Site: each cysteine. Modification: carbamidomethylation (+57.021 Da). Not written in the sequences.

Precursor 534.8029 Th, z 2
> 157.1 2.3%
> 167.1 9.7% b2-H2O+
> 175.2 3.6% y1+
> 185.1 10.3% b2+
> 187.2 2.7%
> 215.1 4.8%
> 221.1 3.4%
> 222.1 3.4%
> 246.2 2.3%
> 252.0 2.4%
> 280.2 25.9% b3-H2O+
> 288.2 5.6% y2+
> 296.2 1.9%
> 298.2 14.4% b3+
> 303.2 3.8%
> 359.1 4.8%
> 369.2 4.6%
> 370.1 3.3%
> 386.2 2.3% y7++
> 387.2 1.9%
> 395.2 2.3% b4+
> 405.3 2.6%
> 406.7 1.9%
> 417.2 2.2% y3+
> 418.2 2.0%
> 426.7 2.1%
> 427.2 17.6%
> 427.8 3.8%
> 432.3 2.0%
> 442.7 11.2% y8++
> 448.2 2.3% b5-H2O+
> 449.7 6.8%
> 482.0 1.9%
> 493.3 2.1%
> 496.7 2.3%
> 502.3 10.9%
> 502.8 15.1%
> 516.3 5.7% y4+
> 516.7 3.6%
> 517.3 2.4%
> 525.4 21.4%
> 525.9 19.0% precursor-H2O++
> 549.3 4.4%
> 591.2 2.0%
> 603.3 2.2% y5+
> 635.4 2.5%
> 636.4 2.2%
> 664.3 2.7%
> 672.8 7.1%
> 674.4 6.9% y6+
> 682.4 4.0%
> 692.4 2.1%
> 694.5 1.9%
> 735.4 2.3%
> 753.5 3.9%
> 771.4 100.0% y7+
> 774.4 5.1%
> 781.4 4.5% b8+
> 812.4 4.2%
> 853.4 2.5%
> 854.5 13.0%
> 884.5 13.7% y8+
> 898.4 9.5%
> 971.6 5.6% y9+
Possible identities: {"PSLPASVELR": "high"}
Molecular formula: C47H81N13O15 | Monoisotopic mass: 1067.5975 Da | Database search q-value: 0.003 | Species: Prymnesium parvum | Observed mass: 1067.591 Da | Order taken from the database: none

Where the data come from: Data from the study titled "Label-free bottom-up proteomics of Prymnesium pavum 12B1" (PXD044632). The sample is from Prymnesium parvum. Recorded for this sample: strain: 12B1; material: lyophilized cell pellet; extract: tryptic peptides (urea/SDS lysate). The protease used was trypsin. MS2 spectra: CID, acquired on Orbitrap Fusion. Fragment masses are of low resolution, good to about 0.5 m/z.